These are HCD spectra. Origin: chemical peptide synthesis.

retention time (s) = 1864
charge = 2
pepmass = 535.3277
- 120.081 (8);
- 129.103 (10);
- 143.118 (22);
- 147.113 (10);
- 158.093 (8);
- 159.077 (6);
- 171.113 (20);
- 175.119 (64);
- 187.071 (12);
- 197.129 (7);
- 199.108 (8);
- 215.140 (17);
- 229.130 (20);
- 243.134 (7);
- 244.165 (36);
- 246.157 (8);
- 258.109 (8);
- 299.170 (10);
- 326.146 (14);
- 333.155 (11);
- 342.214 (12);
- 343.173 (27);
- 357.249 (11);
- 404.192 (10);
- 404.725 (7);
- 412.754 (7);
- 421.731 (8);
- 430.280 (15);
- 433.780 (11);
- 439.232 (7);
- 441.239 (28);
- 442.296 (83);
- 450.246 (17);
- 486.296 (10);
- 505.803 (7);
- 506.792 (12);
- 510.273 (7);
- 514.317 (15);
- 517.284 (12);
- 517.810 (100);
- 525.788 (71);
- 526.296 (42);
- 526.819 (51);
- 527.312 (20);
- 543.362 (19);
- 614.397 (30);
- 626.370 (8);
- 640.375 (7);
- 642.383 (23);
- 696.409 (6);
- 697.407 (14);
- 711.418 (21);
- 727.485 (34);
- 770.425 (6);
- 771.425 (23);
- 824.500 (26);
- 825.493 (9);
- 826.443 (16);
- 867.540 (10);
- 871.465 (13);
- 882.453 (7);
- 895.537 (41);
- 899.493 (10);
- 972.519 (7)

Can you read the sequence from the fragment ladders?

The precursor has m/z 535.3277 and charge 2+, which gives a neutral mass of 1068.641 Da.

Start at 19.018 (water plus a proton) and follow the y series from the C-terminus:
y1 175.119: +156.101 = R
y2 246.157: +71.038 = A
y4 430.280: +184.123 = a gap (could be A + L/I, in either order)
y5 543.362: +113.082 = L/I
y6 614.397: +71.035 = A
y7 727.485: +113.088 = L/I
MH+ minus the last y ion: 342.16 = a gap (could be R + W, in either order)

b ladder, starting at 1.007 for a proton, read from the N-terminus:
b(n) 187.071: +186.064 = a gap (could be W, or A + D, or E + G, in either order)
b(n) 343.173: +156.102 = R
b(n) 640.375: +297.202 = unidentified residues
b(n) 711.418: +71.043 = A
b(n) 824.500: +113.082 = L/I
b(n) 895.537: +71.037 = A
From the final b ion to the full peptide (MH+, water subtracted): 156.10 = R

That gives [gap 186.064]RLALALAR; these steps do not settle the rest. I and L are not distinguished.

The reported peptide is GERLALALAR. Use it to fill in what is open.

GE accounts for the 186.064 gap (calc. 186.064).
The peptide's calculated mass is 1068.640 Da.

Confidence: almost certain, 99%
Peaks accounted for:
- 158.093: y1-NH3
- 159.077: a2
- 175.119: y1
- 187.071: b2
- 229.130: y2-NH3
- 246.157: y2
- 326.146: b3-NH3
- 342.214: y3-NH3
- 343.173: b3
- 412.754: b8^2
- 430.280: y4
- 433.780: y8-NH3^2
- 439.232: b4-NH3
- 442.296: y8^2
- 510.273: b5-NH3
- 526.819: parent-NH3^2
- 543.362: y5
- 614.397: y6
- 640.375: b6
- 711.418: b7
- 727.485: y7
- 824.500: b8
- 867.540: a9
- 895.537: b9
Another precursor seems to contribute: GLQEGVELPK/2 at m/z 535.30, with y1 147.113, b2 171.113, y2 244.165, b3 299.170, y3 357.249, y4 486.296, y6 642.383, y7 771.425